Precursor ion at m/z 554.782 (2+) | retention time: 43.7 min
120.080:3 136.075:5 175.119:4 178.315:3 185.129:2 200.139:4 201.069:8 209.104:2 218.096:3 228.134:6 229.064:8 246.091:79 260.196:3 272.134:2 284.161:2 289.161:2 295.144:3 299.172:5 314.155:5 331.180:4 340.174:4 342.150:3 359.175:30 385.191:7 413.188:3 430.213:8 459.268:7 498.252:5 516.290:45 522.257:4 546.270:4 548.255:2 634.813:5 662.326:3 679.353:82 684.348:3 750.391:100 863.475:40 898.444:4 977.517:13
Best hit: MNIAYGGINR
Assignment confidence: confident
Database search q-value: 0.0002
Explained peaks:
| m/z | ion |
|---|---|
| 136.075 | immonium Y |
| 175.119 | y1 |
| 185.129 | IA internal |
| 200.139 | NI-CO internal |
| 218.096 | a2 |
| 228.134 | NI internal |
| 229.064 | b2-NH3 |
| 246.091 | b2 |
| 272.134 | y2-NH3 |
| 289.161 | y2 |
| 299.172 | NIA internal |
| 331.180 | a3 |
| 342.150 | b3-NH3 |
| 359.175 | b3 |
| 413.188 | b4-NH3 |
| 430.213 | b4 |
| 459.268 | y4 |
| 516.290 | y5 |
| 546.270 | prec-NH3++ |
| 662.326 | y6-NH3 |
| 679.353 | y6 |
| 750.391 | y7 |
| 863.475 | y8 |
| 977.517 | y9 |

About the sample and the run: The study's record names Yarrowia lipolytica and Rhodotorula toruloides. Experimental condition: strain: IFO0880; material: cells; method: label-free data-dependent acquisition, Orbitrap Fusion Lumos. Digestion of the proteins employed trypsin. MS/MS fragmentation: HCD.